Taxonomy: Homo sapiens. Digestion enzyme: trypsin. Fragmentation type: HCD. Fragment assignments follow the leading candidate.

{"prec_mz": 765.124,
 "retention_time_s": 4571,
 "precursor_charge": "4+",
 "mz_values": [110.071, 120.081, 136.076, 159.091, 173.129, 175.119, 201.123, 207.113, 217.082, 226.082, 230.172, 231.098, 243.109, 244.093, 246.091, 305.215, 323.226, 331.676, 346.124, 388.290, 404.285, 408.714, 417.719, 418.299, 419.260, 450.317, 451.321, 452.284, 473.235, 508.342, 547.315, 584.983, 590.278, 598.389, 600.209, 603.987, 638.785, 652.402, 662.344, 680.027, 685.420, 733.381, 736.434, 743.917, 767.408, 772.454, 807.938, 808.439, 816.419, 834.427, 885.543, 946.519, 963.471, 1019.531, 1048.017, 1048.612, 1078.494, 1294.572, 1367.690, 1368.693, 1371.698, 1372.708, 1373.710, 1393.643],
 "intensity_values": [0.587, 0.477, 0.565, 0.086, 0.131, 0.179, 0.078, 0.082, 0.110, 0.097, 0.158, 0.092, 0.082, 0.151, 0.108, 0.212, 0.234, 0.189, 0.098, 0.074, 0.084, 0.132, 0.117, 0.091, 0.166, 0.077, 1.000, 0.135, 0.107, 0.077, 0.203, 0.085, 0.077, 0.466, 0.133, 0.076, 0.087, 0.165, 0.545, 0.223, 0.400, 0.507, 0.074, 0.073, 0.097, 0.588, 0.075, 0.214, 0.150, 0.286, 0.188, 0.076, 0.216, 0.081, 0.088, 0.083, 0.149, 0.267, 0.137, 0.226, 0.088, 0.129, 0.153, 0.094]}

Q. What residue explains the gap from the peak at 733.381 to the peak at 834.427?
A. The step is 101.046; threonine (T) has residue mass 101.048 and matches it.

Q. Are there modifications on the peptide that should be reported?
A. Yes, report a TMTpro tag on the N-terminus and a TMTpro tag on K21.

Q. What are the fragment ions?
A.
  451.321 y1+
  598.389 y2+
  685.420 y3+
  772.454 y4+
  885.543 y5+
  1048.612 y6+
  419.260 b1+
  547.315 b2+
  662.344 b3+
  733.381 b4+
  834.427 b5+
  963.471 b6+
  1078.494 b7+
  1294.572 b9+
  1393.643 b10+
  816.419 b5-H2O+
  173.129 int. LS-CO
  201.123 int. LS
  217.082 int. DT
  231.098 int. TE
  243.109 int. QN
  244.093 int. QD
  246.091 int. NM
  346.124 int. TED
  120.081 imm F
  136.076 imm Y
  305.215 intact tag

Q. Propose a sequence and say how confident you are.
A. [TMTpro]-NQDATEDTDVQNMNEYLSSFK[TMTpro], probability 99%